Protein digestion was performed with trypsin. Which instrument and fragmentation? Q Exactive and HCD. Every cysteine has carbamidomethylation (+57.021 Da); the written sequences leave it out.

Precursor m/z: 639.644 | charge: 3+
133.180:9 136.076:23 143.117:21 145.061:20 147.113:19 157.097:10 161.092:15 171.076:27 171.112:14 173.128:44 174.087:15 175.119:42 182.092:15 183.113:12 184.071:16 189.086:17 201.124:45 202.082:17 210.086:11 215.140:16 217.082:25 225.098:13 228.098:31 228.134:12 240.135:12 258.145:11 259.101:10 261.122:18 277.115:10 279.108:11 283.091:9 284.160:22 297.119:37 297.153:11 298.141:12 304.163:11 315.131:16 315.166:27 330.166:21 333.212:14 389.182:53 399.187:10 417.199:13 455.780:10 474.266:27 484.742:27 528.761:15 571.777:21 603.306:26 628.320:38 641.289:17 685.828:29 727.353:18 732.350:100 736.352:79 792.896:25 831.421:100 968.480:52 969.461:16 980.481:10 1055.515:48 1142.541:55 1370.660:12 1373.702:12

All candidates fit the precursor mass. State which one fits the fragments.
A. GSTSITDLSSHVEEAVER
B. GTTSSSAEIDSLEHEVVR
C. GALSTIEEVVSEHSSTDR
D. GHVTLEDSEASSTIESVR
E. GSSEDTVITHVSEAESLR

Candidate A. Compare the matched b and y ions: 17 for A, 1 for B, 1 for C, 1 for D and 2 for E.

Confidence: very strong
Annotated peaks: AV-CO internal at 143.12; b2+ at 145.06; ST-CO internal at 161.09; ST-H2O internal at 171.08; AV internal at 171.11; SI-CO internal at 173.13; y1+ at 175.12; SI-H2O internal at 183.11; ST internal at 189.09; SI internal at 201.12; IT internal at 215.14; TD internal at 217.08; SH internal at 225.10; b3-H2O+ at 228.10; y2+ at 304.16; b4-H2O+ at 315.13; ITD internal at 330.17; SITD internal at 417.20; y4+ at 474.27; y8++ at 484.74; y10++ at 571.78; y5+ at 603.31; y11++ at 628.32; y12++ at 685.83; y13-H2O++ at 727.35; y6+ at 732.35; y13++ at 736.35; y14++ at 792.90; y7+ at 831.42; y8+ at 968.48; y9+ at 1055.52; y10+ at 1142.54; y12+ at 1370.66